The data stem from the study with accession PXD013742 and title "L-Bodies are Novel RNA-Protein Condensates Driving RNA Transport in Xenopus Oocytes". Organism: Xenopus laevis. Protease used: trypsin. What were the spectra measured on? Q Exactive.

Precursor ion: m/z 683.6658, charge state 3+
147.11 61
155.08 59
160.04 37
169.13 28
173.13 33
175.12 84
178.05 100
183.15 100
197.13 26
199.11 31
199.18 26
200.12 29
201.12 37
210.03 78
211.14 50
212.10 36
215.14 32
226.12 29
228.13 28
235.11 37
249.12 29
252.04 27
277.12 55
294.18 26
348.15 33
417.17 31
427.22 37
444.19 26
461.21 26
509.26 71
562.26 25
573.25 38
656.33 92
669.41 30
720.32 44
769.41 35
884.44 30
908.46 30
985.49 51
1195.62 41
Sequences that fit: {"QADFVQTPITDIFGGHM[Oxidation]R": 0.60}
Marked peaks:
147.11 61 ?
155.08 59 ?
160.04 37 ?
169.13 28 ?
173.13 33 ?
175.12 84 y1
178.05 100 ?
183.15 100 ?
197.13 26 ?
199.11 31 ?
199.18 26 ?
200.12 29 ?
201.12 37 ?
210.03 78 ?
211.14 50 ?
212.10 36 ?
215.14 32 ?
226.12 29 ?
228.13 28 ?
235.11 37 ?
249.12 29 ?
252.04 27 ?
277.12 55 ?
294.18 26 ?
348.15 33 ?
417.17 31 ?
427.22 37 ?
444.19 26 b4-H2O
461.21 26 ?
509.26 71 y5-CH4SO
562.26 25 ?
573.25 38 y5
656.33 92 y6-CH4SO
669.41 30 ?
720.32 44 y6
769.41 35 y7-CH4SO
884.44 30 y8-CH4SO
908.46 30 ?
985.49 51 y9-CH4SO
1195.62 41 y11-CH4SO